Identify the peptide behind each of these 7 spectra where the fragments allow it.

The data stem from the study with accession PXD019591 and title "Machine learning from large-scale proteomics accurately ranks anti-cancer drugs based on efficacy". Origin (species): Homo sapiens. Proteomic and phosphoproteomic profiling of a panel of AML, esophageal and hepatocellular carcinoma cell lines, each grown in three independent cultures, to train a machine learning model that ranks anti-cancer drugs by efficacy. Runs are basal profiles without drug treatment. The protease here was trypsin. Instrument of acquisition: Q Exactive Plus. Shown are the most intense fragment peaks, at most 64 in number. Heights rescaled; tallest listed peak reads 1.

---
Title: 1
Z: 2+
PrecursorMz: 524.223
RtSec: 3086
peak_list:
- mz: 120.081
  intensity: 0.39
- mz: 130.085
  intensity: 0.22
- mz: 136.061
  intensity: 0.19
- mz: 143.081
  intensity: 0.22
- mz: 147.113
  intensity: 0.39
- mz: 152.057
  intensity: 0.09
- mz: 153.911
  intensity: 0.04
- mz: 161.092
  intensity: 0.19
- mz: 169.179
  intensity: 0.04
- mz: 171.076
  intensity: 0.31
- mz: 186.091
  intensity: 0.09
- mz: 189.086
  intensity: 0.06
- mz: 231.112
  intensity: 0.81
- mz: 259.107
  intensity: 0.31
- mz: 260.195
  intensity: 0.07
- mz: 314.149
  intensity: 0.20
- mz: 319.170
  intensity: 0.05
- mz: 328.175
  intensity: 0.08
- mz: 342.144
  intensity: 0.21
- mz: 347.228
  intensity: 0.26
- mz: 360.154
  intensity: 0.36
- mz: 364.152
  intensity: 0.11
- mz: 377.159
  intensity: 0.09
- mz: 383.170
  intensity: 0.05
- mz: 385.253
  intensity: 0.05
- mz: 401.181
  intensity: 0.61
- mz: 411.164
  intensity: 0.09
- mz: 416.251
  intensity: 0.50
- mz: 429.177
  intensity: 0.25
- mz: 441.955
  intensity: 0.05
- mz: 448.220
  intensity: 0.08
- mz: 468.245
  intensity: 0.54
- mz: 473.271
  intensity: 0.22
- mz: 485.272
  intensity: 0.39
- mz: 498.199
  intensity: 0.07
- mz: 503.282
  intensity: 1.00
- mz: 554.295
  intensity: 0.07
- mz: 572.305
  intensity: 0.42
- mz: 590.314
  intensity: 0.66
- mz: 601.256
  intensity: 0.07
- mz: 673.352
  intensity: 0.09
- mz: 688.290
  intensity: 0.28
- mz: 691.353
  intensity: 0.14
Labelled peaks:
503.282 → y5-98
231.112 → a2
590.314 → y6-98
416.251 → y4-98
147.113 → y1
120.081 → imm. F
360.154 → b3
259.107 → b2
171.076 → int TS-18
688.290 → y6
347.228 → y3
429.177 → b4-18
130.085 → y1-17
342.144 → b3-18
161.092 → int TS-28
601.256 → y5
260.195 → y2
189.086 → int TS
Likeliest peptide: (-17.03)-QFTSSS(+79.97)SIK
ID confidence: 85%
Alternative assignments: (-17.03)-QFTSS(+79.97)SSIK (10%); (-17.03)-QFTSSSS(+79.97)IK (5%)
Too few site-determining ions to place the modification firmly.
Modified residues: cyclisation to pyroglutamate on the N-terminus and phosphorylation on S6

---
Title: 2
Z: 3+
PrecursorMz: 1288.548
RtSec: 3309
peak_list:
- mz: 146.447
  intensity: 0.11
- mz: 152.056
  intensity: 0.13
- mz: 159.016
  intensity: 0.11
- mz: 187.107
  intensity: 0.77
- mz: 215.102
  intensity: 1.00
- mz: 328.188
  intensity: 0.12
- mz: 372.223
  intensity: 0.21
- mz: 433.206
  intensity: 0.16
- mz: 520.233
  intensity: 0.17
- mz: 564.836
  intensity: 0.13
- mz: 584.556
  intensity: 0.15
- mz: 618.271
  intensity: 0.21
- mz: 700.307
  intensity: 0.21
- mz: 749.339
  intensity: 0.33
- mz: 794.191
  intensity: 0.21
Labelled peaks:
215.102 → b2
187.107 → a2
749.339 → y7
700.307 → b7-17
520.233 → y5
433.206 → y4
328.188 → b3
Likeliest peptide: DVISNTSDVIGTC(+57.02)EAADVAQKVDEDS(+79.97)AEDTQSNDGK
ID confidence: 20%
Alternative assignments: DVISNTS(+79.97)DVIGTC(+57.02)EAADVAQKVDEDSAEDTQSNDGK (15%); DVISNTSDVIGT(+79.97)C(+57.02)EAADVAQKVDEDSAEDTQSNDGK (10%); DVISNT(+79.97)SDVIGTC(+57.02)EAADVAQKVDEDSAEDTQSNDGK (10%)
Too few site-determining ions to place the modification firmly.

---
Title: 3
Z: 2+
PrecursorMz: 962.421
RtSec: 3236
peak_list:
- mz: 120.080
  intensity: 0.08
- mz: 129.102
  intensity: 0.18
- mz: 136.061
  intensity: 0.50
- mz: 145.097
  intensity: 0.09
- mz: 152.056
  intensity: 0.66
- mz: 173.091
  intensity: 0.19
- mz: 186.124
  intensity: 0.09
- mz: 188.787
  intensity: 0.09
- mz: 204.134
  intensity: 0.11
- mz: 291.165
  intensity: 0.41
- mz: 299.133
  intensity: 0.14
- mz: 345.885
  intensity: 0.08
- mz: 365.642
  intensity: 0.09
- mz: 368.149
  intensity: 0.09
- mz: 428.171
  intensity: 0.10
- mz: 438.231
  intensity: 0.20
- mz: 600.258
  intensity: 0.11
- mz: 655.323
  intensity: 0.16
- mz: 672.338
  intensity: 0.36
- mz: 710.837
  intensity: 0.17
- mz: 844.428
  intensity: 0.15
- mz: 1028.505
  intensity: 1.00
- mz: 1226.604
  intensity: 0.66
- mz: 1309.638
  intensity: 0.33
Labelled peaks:
1028.505 → y10
1226.604 → y12
291.165 → y3
672.338 → y6
1309.638 → y13-98
438.231 → y4
173.091 → b2
129.102 → y1-18
655.323 → y13-98(2+)
844.428 → y8
204.134 → y2
600.258 → b6-98
145.097 → a2
186.124 → y2-18
120.080 → imm. F
Likeliest peptide: TAESQT(+79.97)PTPSATSFFSGK
ID confidence: 95%
Modified residues: phosphorylation on T6

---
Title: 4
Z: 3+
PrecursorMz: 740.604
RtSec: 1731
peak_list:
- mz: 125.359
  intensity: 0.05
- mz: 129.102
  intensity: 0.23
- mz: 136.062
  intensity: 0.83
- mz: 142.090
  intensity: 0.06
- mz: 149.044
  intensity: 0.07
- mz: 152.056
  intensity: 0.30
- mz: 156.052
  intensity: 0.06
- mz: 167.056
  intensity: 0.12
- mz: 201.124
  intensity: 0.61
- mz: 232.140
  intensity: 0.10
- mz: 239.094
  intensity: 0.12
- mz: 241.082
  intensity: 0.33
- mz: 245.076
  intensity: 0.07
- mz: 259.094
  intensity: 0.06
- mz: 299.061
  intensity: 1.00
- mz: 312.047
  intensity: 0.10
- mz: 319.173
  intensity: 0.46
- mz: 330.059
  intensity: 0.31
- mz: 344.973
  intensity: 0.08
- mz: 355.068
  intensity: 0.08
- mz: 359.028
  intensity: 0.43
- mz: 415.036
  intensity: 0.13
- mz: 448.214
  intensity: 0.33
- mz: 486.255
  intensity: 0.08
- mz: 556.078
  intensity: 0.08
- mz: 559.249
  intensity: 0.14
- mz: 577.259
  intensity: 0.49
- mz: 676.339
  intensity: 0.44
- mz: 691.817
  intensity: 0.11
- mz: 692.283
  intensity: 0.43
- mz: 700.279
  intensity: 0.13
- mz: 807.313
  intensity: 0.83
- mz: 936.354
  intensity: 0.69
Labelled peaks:
807.313 → y7
936.354 → y8
201.124 → a2
577.259 → y5
319.173 → y3
692.283 → y6
241.082 → int EE-18
448.214 → y4
559.249 → y5-18
232.140 → y2
486.255 → b4
245.076 → int DE
259.094 → int EE
Likeliest peptide: DIKEES(+79.97)DEEEEDDEESGR
ID confidence: 90%
Modified residues: phosphorylation on S6

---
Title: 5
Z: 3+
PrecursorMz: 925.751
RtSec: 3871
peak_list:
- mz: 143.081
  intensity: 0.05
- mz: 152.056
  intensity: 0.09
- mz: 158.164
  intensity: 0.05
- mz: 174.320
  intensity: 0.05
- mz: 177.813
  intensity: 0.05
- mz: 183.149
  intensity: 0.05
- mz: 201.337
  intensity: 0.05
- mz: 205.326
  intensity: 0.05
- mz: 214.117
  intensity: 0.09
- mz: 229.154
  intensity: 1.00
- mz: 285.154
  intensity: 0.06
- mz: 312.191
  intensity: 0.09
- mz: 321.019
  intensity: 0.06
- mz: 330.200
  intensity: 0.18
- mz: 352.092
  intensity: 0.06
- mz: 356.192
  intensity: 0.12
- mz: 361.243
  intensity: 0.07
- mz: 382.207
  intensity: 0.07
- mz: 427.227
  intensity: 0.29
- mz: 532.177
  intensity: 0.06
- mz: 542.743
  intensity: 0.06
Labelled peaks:
427.227 → b6
356.192 → b5
214.117 → b3
361.243 → y3
285.154 → b4
352.092 → int PSS(+79.97)
143.081 → b2
Likeliest peptide: AAAAAAAATM(+15.99)ALAAPSS(+79.97)PTPES(+79.97)PTMLTK
ID confidence: 20%
Alternative assignments: AAAAAAAATM(+15.99)ALAAPSSPT(+79.97)PES(+79.97)PTMLTK (10%); AAAAAAAATM(+15.99)ALAAPS(+79.97)SPTPES(+79.97)PTMLTK (5%)
Too few site-determining ions to place the modification firmly.

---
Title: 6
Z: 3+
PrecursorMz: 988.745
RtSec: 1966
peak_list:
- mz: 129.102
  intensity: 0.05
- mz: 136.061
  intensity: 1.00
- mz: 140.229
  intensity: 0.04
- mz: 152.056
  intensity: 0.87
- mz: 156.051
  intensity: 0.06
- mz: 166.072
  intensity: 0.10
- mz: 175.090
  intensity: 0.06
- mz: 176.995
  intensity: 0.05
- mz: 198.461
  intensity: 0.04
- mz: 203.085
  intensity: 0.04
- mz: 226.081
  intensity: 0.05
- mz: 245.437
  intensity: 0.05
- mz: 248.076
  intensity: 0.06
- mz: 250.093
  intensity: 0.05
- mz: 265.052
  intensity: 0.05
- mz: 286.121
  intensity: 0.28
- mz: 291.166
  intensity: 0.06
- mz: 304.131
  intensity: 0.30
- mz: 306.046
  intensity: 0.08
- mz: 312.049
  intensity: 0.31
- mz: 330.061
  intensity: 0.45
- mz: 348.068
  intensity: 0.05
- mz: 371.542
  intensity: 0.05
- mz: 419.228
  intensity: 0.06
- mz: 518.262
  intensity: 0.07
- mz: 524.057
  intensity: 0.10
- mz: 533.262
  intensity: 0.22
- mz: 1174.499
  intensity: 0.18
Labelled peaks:
304.131 → b3
286.121 → b3-18
533.262 → y5
518.262 → b5
419.228 → y4
291.166 → y3
175.090 → a2
129.102 → y1-18
203.085 → b2
Likeliest peptide: MATLTSGGEKPNKDLES(+79.97)C(+57.02)SDDDNQGSK
ID confidence: 30%
Alternative assignments: MATLTSGGEKPNKDLESC(+57.02)S(+79.97)DDDNQGSK (25%); MATLTS(+79.97)GGEKPNKDLESC(+57.02)SDDDNQGSK (5%)
Too few site-determining ions to place the modification firmly.

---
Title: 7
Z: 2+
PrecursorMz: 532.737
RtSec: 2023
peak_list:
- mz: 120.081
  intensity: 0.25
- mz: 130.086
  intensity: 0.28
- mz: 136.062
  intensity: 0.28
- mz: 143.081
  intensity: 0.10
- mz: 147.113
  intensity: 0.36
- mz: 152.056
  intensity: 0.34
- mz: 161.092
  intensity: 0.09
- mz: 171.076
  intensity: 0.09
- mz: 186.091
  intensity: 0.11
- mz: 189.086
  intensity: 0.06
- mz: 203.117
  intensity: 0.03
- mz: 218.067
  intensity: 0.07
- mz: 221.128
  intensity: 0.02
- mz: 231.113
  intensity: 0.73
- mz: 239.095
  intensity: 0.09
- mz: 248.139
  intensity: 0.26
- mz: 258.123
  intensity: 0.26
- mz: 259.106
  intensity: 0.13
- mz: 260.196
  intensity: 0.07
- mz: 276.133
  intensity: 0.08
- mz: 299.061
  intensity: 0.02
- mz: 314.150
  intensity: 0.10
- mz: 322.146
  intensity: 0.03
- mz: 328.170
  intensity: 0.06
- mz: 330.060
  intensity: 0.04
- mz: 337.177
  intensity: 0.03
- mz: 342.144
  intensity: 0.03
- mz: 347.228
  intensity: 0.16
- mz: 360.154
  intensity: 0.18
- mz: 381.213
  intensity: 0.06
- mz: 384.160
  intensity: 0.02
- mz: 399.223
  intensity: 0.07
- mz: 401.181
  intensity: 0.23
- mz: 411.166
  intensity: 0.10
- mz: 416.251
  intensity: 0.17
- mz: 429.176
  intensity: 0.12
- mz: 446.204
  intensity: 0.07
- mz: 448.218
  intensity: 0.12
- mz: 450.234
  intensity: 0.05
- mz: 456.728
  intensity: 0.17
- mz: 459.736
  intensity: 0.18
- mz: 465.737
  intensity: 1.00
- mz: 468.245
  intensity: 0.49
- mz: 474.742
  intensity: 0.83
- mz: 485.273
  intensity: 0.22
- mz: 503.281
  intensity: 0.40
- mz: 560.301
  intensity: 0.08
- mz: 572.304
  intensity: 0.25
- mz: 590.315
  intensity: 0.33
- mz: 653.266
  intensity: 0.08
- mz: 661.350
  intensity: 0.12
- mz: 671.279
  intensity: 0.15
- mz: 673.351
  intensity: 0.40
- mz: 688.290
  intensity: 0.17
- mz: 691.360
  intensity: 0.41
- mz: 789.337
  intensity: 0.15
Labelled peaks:
691.360 → y7-98
503.281 → y5-98
147.113 → y1
590.315 → y6-98
130.086 → y1-17
258.123 → b2-18
248.139 → a2
120.081 → imm. F
360.154 → b3-17
416.251 → y4-98
688.290 → y6
347.228 → y3
789.337 → y7
259.106 → b2-17
276.133 → b2
260.196 → y2
446.204 → b4-18
Likeliest peptide: QFTSSS(+79.97)SIK
ID confidence: 85%
Alternative assignments: QFTSS(+79.97)SSIK (10%)
Too few site-determining ions to place the modification firmly.
Modified residues: phosphorylation on S6